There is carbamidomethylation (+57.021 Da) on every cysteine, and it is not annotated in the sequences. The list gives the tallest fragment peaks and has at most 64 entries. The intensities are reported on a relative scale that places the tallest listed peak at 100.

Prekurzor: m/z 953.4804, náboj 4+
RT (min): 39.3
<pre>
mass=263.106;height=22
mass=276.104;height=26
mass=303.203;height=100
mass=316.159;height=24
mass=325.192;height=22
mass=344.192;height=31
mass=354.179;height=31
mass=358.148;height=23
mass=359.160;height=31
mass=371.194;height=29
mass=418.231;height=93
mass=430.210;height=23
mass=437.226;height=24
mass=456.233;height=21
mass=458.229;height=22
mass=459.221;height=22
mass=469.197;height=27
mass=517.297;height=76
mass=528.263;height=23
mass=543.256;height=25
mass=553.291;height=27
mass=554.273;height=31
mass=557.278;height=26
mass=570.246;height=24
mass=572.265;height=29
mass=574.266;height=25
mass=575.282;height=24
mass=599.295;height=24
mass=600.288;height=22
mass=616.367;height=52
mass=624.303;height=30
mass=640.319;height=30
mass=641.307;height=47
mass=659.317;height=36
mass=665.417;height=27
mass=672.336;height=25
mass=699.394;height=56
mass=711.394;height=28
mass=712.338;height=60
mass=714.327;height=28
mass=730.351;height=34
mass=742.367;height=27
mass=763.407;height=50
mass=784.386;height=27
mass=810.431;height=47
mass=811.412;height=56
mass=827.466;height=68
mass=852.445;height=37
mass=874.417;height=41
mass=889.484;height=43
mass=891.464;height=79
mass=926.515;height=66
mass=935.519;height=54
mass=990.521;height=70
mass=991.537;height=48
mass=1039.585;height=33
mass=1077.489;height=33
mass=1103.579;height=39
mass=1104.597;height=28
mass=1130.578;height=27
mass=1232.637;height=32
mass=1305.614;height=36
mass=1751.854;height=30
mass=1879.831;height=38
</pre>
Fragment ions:
m/z 303.20: y3
m/z 418.23: y4
m/z 891.46: y8
m/z 517.30: y5
m/z 990.52: y9
m/z 827.47: y8-CH4SO
m/z 712.34: b9-H2O
m/z 616.37: y6
m/z 763.41: y7
m/z 874.42: y8-NH3
m/z 1232.64: y11
m/z 354.18: b5-H2O
m/z 1751.85: y16
m/z 371.19: int(VVDG)
m/z 469.20: b6-H2O
m/z 437.23: y8-H2O++
m/z 570.25: b7-H2O
Matches:
  GTGGVDTAAVGGVFDVSNADRLGFSEVELVQM(ox)VVDGVK (confidence 60%)

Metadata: The sample derives from Mus musculus. Experimental condition: strain: C57BL/6J; material: retina; extract: global proteome (no glycan enrichment). Digest: trypsin. The mass spectrometer was LTQ Orbitrap Velos.